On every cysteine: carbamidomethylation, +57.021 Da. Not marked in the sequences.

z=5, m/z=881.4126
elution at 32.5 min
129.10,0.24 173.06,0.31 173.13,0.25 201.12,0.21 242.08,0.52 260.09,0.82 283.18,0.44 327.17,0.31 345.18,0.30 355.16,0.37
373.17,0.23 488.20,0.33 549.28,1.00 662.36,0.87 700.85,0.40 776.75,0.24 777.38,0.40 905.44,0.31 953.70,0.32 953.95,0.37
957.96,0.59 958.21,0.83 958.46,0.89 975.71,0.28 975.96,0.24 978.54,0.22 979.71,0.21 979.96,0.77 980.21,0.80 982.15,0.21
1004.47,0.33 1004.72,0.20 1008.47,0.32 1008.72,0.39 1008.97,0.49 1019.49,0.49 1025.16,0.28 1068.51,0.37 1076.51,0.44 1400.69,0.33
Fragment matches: b2 at 173.06, int SL-CO at 173.13, int SL at 201.12, b3-H2O at 242.08, b3 at 260.09, int PGK at 283.18, a4 at 345.18, b4-H2O at 355.16, b4 at 373.17, b5 at 488.20, y4 at 549.28, y5 at 662.36, y13 2+ at 700.85, y6 at 777.38, y8 at 905.44, y26 3+ at 982.15, y9 at 1019.49, y27 3+ at 1025.16, y10 at 1076.51, y13 at 1400.69
Best match: N(deam)GSLDSPGKQDTEEDEEEDEKDKGKLKPNLGNGADLPNYR [high, 90%]
Modifications: deamidation on N1 | Monoisotopic mass: 4402.0321 Da | Share of listed intensity explained: 50% | Bond coverage: 13 of 39 | Protein: Nuclear migration protein nudC (NUDC, Q9Y266) | Neutral mass: 4402.027 Da

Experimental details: Organism of origin: Homo sapiens. The sample: clinical group: histologically normal; time: fetal; material: testis; extract: basic reversed-phase peptide fractionation; method: basic reversed-phase fractionation, LTQ Orbitrap Elite; fraction: 28. Digestion enzyme: trypsin. The data were collected using HCD fragmentation.